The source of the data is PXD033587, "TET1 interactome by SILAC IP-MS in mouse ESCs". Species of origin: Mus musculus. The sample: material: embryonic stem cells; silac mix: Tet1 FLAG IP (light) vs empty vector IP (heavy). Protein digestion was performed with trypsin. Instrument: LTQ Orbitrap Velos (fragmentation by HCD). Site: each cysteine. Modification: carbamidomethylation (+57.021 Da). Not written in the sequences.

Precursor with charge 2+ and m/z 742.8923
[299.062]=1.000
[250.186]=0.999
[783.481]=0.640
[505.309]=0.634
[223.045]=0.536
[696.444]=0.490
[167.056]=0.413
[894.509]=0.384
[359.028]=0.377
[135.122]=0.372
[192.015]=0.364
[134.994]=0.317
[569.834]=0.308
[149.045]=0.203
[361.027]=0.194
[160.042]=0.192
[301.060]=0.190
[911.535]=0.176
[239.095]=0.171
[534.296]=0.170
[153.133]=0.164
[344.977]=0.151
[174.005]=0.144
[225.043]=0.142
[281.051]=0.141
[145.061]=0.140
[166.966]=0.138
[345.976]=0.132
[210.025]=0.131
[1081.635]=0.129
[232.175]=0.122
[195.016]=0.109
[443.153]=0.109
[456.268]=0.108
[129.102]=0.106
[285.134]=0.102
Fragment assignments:
y1-H2O: 135.122
b2: 145.061
y1: 153.133
y2-H2O: 232.175
y2: 250.186
b6-H2O: 443.153
y9++: 456.268
y5: 505.309
y12++: 569.834
y7: 696.444
y8: 783.481
y9-NH3: 894.509
y9: 911.535
y11: 1081.635
Assignment: GSSDGGLQSGK(+6)PSAPK(+6) 0.99
Modifications: a heavy SILAC label on K11 and a heavy SILAC label on K16 | Calculated mass: 1483.7669 Da | Intensity explained: 47% | Species: Mus musculus | Neutral mass: 1483.770 Da | Order taken from the database: G1-S2, S3-D4, G6-L7, G10-K11, P12-A14